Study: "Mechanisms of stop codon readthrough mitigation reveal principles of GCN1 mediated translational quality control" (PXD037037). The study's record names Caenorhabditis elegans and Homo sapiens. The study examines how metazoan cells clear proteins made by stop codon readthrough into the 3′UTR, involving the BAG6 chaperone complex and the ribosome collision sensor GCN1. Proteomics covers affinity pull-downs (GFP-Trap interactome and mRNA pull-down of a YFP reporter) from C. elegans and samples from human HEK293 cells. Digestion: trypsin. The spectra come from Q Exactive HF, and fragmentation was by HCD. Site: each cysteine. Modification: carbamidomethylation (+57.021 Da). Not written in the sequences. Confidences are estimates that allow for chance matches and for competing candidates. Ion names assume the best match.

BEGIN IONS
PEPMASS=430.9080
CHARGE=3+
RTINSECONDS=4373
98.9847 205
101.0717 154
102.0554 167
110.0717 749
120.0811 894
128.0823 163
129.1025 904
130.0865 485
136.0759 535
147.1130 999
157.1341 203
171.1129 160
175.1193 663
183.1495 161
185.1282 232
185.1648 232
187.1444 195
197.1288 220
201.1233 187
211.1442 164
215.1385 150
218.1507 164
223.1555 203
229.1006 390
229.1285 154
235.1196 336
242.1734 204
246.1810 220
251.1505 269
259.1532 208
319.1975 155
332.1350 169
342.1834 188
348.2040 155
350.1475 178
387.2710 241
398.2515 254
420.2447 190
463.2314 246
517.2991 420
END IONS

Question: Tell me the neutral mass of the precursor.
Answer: 1289.702 Da; that is (m/z − 1.00728) times 3.

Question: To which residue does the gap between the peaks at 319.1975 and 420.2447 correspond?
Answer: gap=101.0472; residue=threonine (T); residue mass=101.0477

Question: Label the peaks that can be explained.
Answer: imm. H at 110.0717, y1-H2O at 129.1025, y1-NH3 at 130.0865, y1 at 147.1130, y2-NH3 at 201.1233, y2 at 218.1507, y5^2 at 259.1532, y3 at 319.1975, b3-H2O at 332.1350, PHI internal at 348.2040, b3 at 350.1475, y4 at 420.2447, b4 at 463.2314, y5 at 517.2991

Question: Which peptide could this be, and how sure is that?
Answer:
1) DPHIPLTPTTAK - high

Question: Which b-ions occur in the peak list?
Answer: b3 and b4.

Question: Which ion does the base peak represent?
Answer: Peak at m/z 147.1130, assigned y1: the last residue (K), charge 1+.